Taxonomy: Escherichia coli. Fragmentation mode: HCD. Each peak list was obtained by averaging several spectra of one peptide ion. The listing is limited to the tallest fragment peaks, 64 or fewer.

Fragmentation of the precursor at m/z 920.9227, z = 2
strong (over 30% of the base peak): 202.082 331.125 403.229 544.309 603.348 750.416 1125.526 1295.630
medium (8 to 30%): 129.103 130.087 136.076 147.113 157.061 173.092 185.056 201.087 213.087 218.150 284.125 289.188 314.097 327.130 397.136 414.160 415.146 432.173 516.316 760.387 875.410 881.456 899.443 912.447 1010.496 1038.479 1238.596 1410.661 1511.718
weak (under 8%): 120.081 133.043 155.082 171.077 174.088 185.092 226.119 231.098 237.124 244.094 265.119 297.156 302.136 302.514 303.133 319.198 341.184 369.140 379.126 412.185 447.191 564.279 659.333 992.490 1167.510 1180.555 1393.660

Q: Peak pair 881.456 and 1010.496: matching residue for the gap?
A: The gap equals 129.040 and corresponds to glutamate (E), which has a residue mass of 129.043.

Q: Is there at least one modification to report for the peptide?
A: None.

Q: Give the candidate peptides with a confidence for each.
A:
- SNETNGIDEMFSLNAAK, almost certain

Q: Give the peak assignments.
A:
147.113	y1 +K
218.150	y2 +A
289.188	y3 +A
403.229	y4 +N
516.316	y5 +L
603.348	y6 +S
750.416	y7 +F
881.456	y8 +M
1010.496	y9 +E
1125.526	y10 +D
1295.630	y12 +GI
202.082	b2 +SN
331.125	b3 +E
432.173	b4 +T
129.103	y1-H2O
130.087	y1-NH3
992.490	y9-H2O
185.056	b2-NH3
314.097	b3-NH3
414.160	b4-H2O
415.146	b4-NH3
174.088	a2
303.133	a3
213.087	int ET-H2O
231.098	int ET
244.094	int NE
120.081	immonium F

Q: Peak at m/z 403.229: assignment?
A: The ion at m/z 403.229 is y4, corresponding to the last 4 residues (NAAK), charge 1+.

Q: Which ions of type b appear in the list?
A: b2, b3 and b4.